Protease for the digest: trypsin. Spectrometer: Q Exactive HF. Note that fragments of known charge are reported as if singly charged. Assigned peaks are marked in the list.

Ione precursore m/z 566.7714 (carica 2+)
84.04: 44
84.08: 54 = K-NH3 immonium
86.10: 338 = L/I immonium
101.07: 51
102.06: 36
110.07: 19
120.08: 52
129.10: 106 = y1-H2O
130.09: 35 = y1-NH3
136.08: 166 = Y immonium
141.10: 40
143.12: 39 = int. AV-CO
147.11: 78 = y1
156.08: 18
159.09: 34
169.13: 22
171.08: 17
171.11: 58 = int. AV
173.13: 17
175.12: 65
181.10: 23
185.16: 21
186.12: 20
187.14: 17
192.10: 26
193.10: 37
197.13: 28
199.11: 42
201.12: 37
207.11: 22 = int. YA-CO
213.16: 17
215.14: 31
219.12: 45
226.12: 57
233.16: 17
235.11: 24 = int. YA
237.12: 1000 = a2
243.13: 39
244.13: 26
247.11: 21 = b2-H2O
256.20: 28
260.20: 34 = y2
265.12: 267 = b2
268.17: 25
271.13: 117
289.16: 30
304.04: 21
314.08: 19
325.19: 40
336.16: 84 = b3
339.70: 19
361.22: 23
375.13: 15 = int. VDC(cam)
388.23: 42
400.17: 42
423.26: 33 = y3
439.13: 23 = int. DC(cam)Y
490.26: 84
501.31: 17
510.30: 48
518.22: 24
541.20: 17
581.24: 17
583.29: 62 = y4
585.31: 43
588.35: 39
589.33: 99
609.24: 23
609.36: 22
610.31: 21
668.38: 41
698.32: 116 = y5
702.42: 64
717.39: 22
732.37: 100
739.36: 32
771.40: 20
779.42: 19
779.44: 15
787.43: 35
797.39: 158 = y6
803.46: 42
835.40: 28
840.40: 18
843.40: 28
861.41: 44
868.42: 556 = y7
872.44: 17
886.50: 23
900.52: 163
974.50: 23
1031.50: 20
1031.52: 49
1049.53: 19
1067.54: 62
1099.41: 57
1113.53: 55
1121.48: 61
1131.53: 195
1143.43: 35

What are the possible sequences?
TYAVDC(cam)YLK, probability 99%

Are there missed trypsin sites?
It has none.

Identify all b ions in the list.
b2 and b3.